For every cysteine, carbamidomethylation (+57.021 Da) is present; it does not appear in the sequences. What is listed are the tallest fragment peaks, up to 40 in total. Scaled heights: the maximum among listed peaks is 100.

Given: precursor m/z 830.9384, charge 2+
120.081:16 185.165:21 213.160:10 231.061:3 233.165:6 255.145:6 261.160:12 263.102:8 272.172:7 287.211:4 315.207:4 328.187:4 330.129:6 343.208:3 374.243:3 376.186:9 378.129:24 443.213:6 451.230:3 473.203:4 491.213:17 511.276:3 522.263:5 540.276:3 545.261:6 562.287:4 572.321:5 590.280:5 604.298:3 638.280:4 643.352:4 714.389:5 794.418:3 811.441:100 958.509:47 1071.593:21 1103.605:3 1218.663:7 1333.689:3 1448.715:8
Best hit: LVDDFLFPAAGATAPR (0.99)
Elemental formula: C77H117N19O22 | Calculated monoisotopic mass: 1659.8621 Da | Matched intensity: 88% | Cleavages seen: 10 of 15 | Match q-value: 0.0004 | Taxon: Spodoptera frugiperda | Measured neutral mass: 1659.862 Da
Assignments: 811.441 y9, 958.509 y10, 378.129 int DDF, 185.165 a2, 1071.593 y11, 491.213 int DDFL, 120.081 imm. F, 261.160 int FL, 213.160 b2, 376.186 int DFL, 1448.715 y14, 263.102 int DF, 272.172 y2, 1218.663 y12, 330.129 int VDD, 255.145 y2-NH3, 233.165 int FL-CO, 443.213 b4, 590.280 b5, 714.389 y8, 562.287 a5, 328.187 b3, 643.352 y7, 343.208 y3, 794.418 y9-NH3, 1333.689 y13, 231.061 int DD

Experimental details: Organisms in this study: Spodoptera frugiperda and Trichoplusia ni. Digestion: trypsin. Processing: isotope clusters collapsed and converted to charge 1; other peaks left as measured.